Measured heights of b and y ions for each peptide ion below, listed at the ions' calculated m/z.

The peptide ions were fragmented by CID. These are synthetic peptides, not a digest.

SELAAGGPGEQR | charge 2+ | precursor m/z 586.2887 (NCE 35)
175.119 = 2% (y1), 217.082 = 10% (b2), 303.178 = 13% (y2), 330.166 = 21% (b3), 386.191 = 2% (y8^2),
401.203 = 19% (b4), 421.709 = 2% (y9^2), 432.220 = 3% (y3), 472.240 = 35% (b5), 478.251 = 42% (y10^2),
489.242 = 2% (y4), 529.262 = 17% (b6), 542.773 = 2% (y11^2), 643.316 = 38% (y6), 700.337 = 100% (y7),
740.357 = 1% (b9), 771.374 = 54% (y8), 842.411 = 29% (y9), 869.400 = 8% (b10), 955.496 = 7% (y10),
997.458 = 5% (b11)

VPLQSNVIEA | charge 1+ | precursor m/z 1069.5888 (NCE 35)
438.271 = 12% (b4), 525.303 = 13% (b5), 639.346 = 60% (b6), 738.414 = 87% (b7), 760.384 = 7% (y7),
851.499 = 97% (b8), 873.468 = 3% (y8), 970.520 = 10% (y9), 980.541 = 100% (b9)

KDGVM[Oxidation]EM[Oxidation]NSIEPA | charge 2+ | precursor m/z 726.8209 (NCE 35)
316.150 = 4% (y3), 400.219 = 2% (b4), 547.254 = 3% (b5), 569.249 = 1% (b10^2), 633.771 = 17% (b11^2),
676.297 = 2% (b6), 682.297 = 14% (b12^2), 823.332 = 2% (b7), 906.387 = 2% (y8), 937.375 = 2% (b8),
1024.407 = 2% (b9), 1053.423 = 2% (y9), 1137.491 = 23% (b10), 1266.534 = 100% (b11)

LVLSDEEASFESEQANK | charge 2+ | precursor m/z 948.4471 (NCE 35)
326.244 = 3% (b3), 332.193 = 7% (y3), 413.276 = 1% (b4), 460.251 = 14% (y4), 528.303 = 5% (b5),
589.294 = 17% (y5), 657.345 = 6% (b6), 676.326 = 62% (y6), 742.313 = 3% (y13^2), 785.829 = 5% (y14^2),
786.388 = 16% (b7), 805.369 = 58% (y7), 842.371 = 54% (y15^2), 857.425 = 40% (b8), 891.905 = 2% (y16^2),
952.437 = 5% (y8), 1039.469 = 100% (y9), 1091.526 = 17% (b10), 1110.506 = 53% (y10), 1220.568 = 32% (b11),
1239.549 = 32% (y11), 1307.600 = 13% (b12), 1368.591 = 18% (y12), 1436.643 = 17% (b13), 1483.618 = 16% (y13),
1564.701 = 18% (b14), 1570.650 = 29% (y14), 1635.738 = 18% (b15), 1683.734 = 10% (y15), 1749.781 = 15% (b16)

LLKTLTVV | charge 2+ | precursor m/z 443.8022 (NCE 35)
217.155 = 11% (y2), 227.175 = 30% (b2), 228.663 = 2% (b4^2), 318.202 = 10% (y3), 355.270 = 8% (b3),
385.263 = 34% (b7^2), 387.260 = 2% (y7^2), 532.334 = 6% (y5), 569.402 = 16% (b5), 660.429 = 100% (y6),
670.450 = 27% (b6), 769.518 = 79% (b7), 773.513 = 6% (y7)

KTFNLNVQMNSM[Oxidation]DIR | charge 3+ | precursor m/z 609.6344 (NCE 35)
175.119 = 5% (y1), 230.150 = 3% (b2), 246.134 = 3% (b4^2), 288.203 = 68% (y2), 302.676 = 2% (b5^2),
319.152 = 5% (y5^2), 359.698 = 11% (b6^2), 376.174 = 13% (y6^2), 377.218 = 6% (b3), 403.230 = 19% (y3),
409.232 = 36% (b7^2), 441.694 = 35% (y7^2), 473.261 = 48% (b8^2), 491.261 = 8% (b4), 505.723 = 42% (y8^2),
538.781 = 56% (b9^2), 550.265 = 22% (y4), 555.258 = 29% (y9^2), 595.803 = 34% (b10^2), 604.345 = 6% (b5),
637.297 = 53% (y5), 639.319 = 20% (b11^2), 668.821 = 4% (y11^2), 712.837 = 11% (b12^2), 718.388 = 55% (b6),
725.842 = 6% (y12^2), 751.340 = 100% (y6), 770.350 = 53% (b13^2), 799.377 = 7% (y13^2), 817.457 = 49% (b7),
826.892 = 36% (b14^2), 849.901 = 9% (y14^2), 882.381 = 79% (y7), 945.515 = 53% (b8), 1010.439 = 21% (y8),
1076.556 = 12% (b9), 1190.599 = 3% (b10)

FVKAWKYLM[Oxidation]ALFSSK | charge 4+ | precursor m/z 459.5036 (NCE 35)
234.145 = 7% (y2), 247.144 = 3% (b2), 291.168 = 2% (y5^2), 321.177 = 12% (y3), 375.239 = 1% (b3),
380.729 = 2% (b6^2), 395.216 = 14% (b9^3), 418.895 = 30% (b10^3), 446.276 = 2% (b4), 468.245 = 53% (y4),
505.612 = 1% (b12^3), 530.290 = 15% (y13^3), 563.634 = 16% (b14^3), 581.329 = 7% (y5), 592.320 = 5% (b9^2),
602.326 = 1% (y10^2), 627.839 = 100% (b10^2), 632.355 = 7% (b5), 652.366 = 9% (y6), 684.381 = 17% (b11^2),
730.884 = 2% (y12^2), 757.915 = 2% (b12^2)

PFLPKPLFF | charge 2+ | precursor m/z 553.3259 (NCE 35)
166.086 = 3% (y1), 245.128 = 53% (b2), 313.155 = 6% (y2), 358.213 = 43% (b3), 431.265 = 2% (y7^2),
455.265 = 2% (b4), 470.786 = 21% (b8^2), 523.292 = 9% (y4), 583.360 = 8% (b5), 651.386 = 2% (y5),
748.439 = 100% (y6), 793.497 = 8% (b7), 861.523 = 38% (y7), 940.565 = 12% (b8), 1008.592 = 5% (y8)

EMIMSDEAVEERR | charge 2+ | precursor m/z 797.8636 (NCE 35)
261.090 = 6% (b2), 331.220 = 27% (y2), 374.174 = 6% (b3), 380.209 = 4% (y6^2), 444.730 = 54% (y7^2),
460.263 = 17% (y3), 502.244 = 10% (y8^2), 505.215 = 4% (b4), 545.760 = 6% (y9^2), 589.305 = 8% (y4),
592.247 = 4% (b5), 611.280 = 38% (y10^2), 667.822 = 15% (y11^2), 688.374 = 12% (y5), 707.274 = 19% (b6),
710.808 = 6% (b12^2), 733.342 = 100% (y12^2), 759.411 = 29% (y6), 836.316 = 4% (b7), 888.453 = 27% (y7),
907.354 = 2% (b8), 1003.480 = 4% (y8), 1006.422 = 4% (b9), 1090.512 = 4% (y9), 1135.465 = 6% (b10),
1221.553 = 4% (y10), 1264.507 = 6% (b11), 1334.637 = 2% (y11), 1420.608 = 8% (b12)

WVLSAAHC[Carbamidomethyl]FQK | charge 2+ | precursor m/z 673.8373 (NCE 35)
275.171 = 2% (y2), 286.155 = 26% (b2), 360.168 = 1% (y5^2), 395.687 = 2% (y6^2), 399.239 = 7% (b3),
422.240 = 6% (y3), 431.205 = 2% (y7^2), 474.721 = 10% (y8^2), 486.271 = 4% (b4), 531.263 = 100% (y9^2),
536.755 = 2% (b9^2), 557.308 = 5% (b5), 580.798 = 13% (y10^2), 582.270 = 27% (y4), 600.785 = 6% (b10^2),
628.345 = 9% (b6), 719.329 = 35% (y5), 765.404 = 15% (b7), 790.366 = 43% (y6), 861.404 = 30% (y7),
925.435 = 8% (b8), 948.436 = 69% (y8), 1061.520 = 76% (y9), 1072.503 = 11% (b9), 1160.588 = 2% (y10),
1200.562 = 23% (b10)

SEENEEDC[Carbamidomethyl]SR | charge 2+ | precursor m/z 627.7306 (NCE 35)
217.082 = 14% (b2), 262.151 = 13% (y2), 346.124 = 18% (b3), 398.151 = 8% (y6^2), 422.182 = 27% (y3),
460.167 = 11% (b4), 519.693 = 75% (y8^2), 537.209 = 100% (y4), 584.215 = 21% (y9^2), 589.210 = 58% (b5),
666.251 = 90% (y5), 718.253 = 26% (b6), 795.294 = 39% (y6), 833.280 = 11% (b7), 909.337 = 36% (y7),
993.310 = 10% (b8), 1038.379 = 75% (y8), 1080.342 = 6% (b9)

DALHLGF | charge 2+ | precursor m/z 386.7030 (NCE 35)
166.086 = 19% (y1), 187.071 = 39% (b2), 223.108 = 11% (y2), 300.155 = 5% (b3), 304.164 = 2% (b6^2),
329.190 = 3% (y6^2), 336.192 = 12% (y3), 437.214 = 13% (b4), 473.251 = 16% (y4), 550.298 = 9% (b5),
586.335 = 100% (y5), 607.320 = 25% (b6)